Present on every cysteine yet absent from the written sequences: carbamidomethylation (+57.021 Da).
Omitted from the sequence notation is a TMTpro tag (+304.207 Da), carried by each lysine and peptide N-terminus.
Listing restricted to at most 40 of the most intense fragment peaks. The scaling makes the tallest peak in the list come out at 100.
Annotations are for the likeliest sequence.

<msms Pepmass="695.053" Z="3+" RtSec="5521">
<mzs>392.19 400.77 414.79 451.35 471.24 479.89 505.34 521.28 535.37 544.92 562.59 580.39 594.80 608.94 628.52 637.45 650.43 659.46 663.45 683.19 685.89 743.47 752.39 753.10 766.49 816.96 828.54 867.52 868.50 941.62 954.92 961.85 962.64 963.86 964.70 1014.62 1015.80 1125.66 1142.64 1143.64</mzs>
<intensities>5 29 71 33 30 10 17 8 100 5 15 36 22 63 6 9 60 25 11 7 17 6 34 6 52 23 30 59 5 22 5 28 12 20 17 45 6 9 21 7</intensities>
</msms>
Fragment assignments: {"b4²⁺": 414.79, "y1": 451.35, "b5²⁺": 471.24, "b2": 505.34, "b6²⁺": 535.37, "y2": 580.39, "b7²⁺": 608.94, "y8²⁺": 628.52, "b8-H2O²⁺": 650.43, "b8²⁺": 659.46, "a3": 663.45, "b9-H2O²⁺": 685.89, "b10-H2O²⁺": 743.47, "b10²⁺": 752.39, "y4": 766.49, "b11²⁺": 816.96, "b4": 828.54, "y5": 867.52, "y5 iso1": 868.50, "b5": 941.62, "y6": 1014.62, "y6 iso1": 1015.80, "y7-NH3": 1125.66, "y7": 1142.64, "y7 iso1": 1143.64}
Putative peptide: TVWHIQFTADEK (confidence 99%)
Mods: only the fixed ones
Monoisotopic mass: 2082.1395 Da
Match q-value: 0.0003
Protein: Apoptotic protease-activating factor 1 (APAF1, O14727)
Protein positions: 1005-1016
Measured neutral mass: 2082.137 Da
Residues whose order the peaks leave open: T1-V2, W3-H4, A9-D10

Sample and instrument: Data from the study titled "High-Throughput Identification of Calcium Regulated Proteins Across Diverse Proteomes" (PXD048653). The sample originates from Homo sapiens. Conditions of this sample: strain: HEK293T; material: cell lysate, soluble fraction after heating; treatment: thermal gradient 42-62 °C (PISA); fraction: 2. Proteins were proteolysed with trypsin. Fragmentation by CID; spectra measured on Orbitrap Eclipse. Fragment tolerance: 0.5 m/z.